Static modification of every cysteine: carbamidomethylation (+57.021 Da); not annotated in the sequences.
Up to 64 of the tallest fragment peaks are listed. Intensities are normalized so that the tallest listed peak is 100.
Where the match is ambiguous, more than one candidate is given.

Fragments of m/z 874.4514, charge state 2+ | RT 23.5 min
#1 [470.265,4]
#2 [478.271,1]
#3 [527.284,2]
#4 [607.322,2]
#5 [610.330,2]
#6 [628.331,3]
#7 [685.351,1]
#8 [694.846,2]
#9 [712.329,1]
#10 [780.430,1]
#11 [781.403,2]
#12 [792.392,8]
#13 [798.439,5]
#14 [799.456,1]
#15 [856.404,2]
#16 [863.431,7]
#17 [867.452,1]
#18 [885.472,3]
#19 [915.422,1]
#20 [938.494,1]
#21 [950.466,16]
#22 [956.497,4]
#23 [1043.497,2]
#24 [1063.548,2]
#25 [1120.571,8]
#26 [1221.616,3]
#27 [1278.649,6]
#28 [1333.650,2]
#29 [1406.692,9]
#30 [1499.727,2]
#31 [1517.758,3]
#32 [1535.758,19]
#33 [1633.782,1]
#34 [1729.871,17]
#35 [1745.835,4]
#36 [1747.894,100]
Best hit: LVEQGTGLSAGQESMLK
Estimated probability: 99%
Elemental formula: C73H126N20O27S; Calculated monoisotopic mass: 1746.8822 Da; Matched intensity: 84%; Bonds covered: 11 of 16; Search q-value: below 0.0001; Precursor neutral mass: 1746.888 Da; Order not fixed by the main ion series: L1-V2, G11-Q12, S14-K17
Peak annotations: 470.27 is b4 | 478.27 is y4 | 527.28 is b5 | 607.32 is y5 | 628.33 is b6 | 685.35 is b7 | 694.85 is y14-H2O(2+) | 780.43 is b8-H2O | 781.40 is b8-NH3 | 792.39 is y7 | 798.44 is b8 | 863.43 is y8 | 867.45 is b9-H2O | 885.47 is b9 | 938.49 is b10-H2O | 950.47 is y9 | 956.50 is b10 | 1063.55 is y10 | 1120.57 is y11 | 1221.62 is y12 | 1278.65 is y13 | 1406.69 is y14 | 1535.76 is y15 | 1747.89 is parent

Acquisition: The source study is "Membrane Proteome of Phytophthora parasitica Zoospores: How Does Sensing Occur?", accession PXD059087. Sample species: Phytophthora nicotianae. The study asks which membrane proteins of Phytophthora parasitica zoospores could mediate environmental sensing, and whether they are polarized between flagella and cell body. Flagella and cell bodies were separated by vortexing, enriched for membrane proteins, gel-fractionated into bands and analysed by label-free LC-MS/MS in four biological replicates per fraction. Proteins were cut into peptides with trypsin. What were the spectra measured on? timsTOF Pro.